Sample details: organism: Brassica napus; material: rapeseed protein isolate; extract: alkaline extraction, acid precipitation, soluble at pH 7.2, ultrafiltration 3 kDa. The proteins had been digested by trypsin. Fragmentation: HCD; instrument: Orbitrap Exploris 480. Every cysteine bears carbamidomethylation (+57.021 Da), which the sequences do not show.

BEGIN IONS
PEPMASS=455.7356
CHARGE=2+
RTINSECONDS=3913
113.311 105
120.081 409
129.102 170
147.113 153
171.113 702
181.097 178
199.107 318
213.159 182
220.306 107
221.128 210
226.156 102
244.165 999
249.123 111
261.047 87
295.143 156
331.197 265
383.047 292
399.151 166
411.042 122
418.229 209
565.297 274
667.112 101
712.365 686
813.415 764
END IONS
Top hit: PTFFSSPK - 99%
Modified residues: none
Molecular formula: C44H63N9O12
Calculated mass: 909.4596 Da
Matched intensity: 83%
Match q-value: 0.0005
Neutral mass: 909.457 Da
Cleavage: one end was not made by the enzyme
Matched peaks: 120.081 = imm F | 129.102 = y1-H2O | 147.113 = y1 | 171.113 = a2 | 181.097 = b2-H2O | 199.107 = b2 | 221.128 = internal TF-CO | 226.156 = y2-H2O | 244.165 = y2 | 249.123 = internal TF | 295.143 = internal FF | 331.197 = y3 | 418.229 = y4 | 565.297 = y5 | 712.365 = y6 | 813.415 = y7